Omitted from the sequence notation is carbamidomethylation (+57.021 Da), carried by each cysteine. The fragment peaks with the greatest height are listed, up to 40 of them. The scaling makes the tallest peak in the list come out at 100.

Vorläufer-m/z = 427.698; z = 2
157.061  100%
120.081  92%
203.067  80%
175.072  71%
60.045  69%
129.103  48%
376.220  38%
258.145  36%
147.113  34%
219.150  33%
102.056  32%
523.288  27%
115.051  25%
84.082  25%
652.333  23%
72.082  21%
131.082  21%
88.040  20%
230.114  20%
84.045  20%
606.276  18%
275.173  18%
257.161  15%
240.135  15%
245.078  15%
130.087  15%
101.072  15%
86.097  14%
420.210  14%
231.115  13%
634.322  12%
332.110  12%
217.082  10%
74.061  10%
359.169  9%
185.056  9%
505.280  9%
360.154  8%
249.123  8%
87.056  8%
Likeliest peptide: SDEFTQK (high)
Modified residues: none | Explained intensity: 73% | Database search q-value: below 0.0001 | Source protein: Coatomer subunit epsilon (FUG_LOCUS35120, A0A2H3FFK5) | Residues: 254-260 | Protein's organism: Gibberella zeae | Order not shown by the fragments: S1-D2
Annotation:
ion	m/z
y1	147.11
y2	275.17
y3	376.22
y4	523.29
y5	652.33
b2	203.07
b3	332.11
y1-H2O	129.10
y1-NH3	130.09
y2-H2O	257.16
y2-NH3	258.15
y4-H2O	505.28
y5-H2O	634.32
b2-H2O	185.06
a1	60.05
a2	175.07
int DE-CO	217.08
int TQ	230.11
int FT-H2O	231.12
int DE	245.08
int FT	249.12
imm(T)	74.06
imm(E-H2O)	84.05
imm(K-NH3)	84.08
imm(D)	88.04
imm(Q)	101.07
imm(E)	102.06
imm(F)	120.08

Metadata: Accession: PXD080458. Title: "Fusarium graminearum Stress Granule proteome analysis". Sample source (organism): Fusarium graminearum. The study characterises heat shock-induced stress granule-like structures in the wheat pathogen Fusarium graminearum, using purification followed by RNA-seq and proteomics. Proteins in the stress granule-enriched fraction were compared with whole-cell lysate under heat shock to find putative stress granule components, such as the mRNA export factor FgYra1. The sample: extract: stress granule-enriched fraction. Digested with trypsin. Data were collected on Q Exactive.